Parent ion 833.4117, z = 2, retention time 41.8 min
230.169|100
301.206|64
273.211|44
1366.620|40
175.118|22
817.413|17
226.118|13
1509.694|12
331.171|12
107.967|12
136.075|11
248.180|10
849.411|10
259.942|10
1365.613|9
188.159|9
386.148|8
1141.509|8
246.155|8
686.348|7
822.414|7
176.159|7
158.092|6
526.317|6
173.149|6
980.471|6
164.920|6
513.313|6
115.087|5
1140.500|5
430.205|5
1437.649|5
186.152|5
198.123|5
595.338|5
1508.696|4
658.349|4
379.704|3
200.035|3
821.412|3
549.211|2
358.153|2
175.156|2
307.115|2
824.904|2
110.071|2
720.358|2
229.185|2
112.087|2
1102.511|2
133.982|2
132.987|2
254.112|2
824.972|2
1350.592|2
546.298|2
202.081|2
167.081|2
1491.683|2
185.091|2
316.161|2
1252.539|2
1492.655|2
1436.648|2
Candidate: (+229.16)-APQC(+57.02)YPSSVNSAR
ID confidence: almost certain, 99%
Calculated monoisotopic mass: 1664.8143 Da | Precursor error: -3.3 ppm | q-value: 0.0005 | Protein: CCR4-NOT transcription complex subunit 10 (Cnot10, Q8BH15) | Location: 630-642 | Organism: Mus musculus
Annotated peaks:
- 230.169: cleaved tag
- 301.206: b(1)+
- 273.211: a(1)+
- 175.118: y(1)+
- 817.413: y(8)+
- 226.118: int PQ
- 136.075: Imm-Y
- 849.411: b(5)+
- 1365.613: y(12)+
- 386.148: int PQC(+57.02)
- 246.155: y(2)+
- 686.348: b(4)+
- 158.092: y(1)-NH3+
- 526.317: b(3)+
- 980.471: y(9)+
- 1140.500: y(10)+
- 430.205: y(4)-NH3+
- 198.123: int PQ-CO
- 658.349: a(4)+
- 821.412: a(5)+
- 549.211: int PQC(+57.02)Y
- 824.904: precursor-NH3++
- 720.358: y(7)+
- 112.087: Imm-R-NH3
- 1102.511: b(8)-H2O+
- 546.298: y(5)+
- 202.081: int NS
- 167.081: int PS-H2O
- 185.091: int PS
- 316.161: y(3)-NH3+

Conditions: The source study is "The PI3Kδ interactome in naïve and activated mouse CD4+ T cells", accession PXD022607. The sample was sourced from Mus musculus. The sample: material: CD4+ T cell blasts; extract: streptavidin affinity purification; mixed: p110δ-AviTag vs control pull-down, unstimulated vs TCR-stimulated. enzyme=trypsin. Acquisition: HCD on Q Exactive Plus.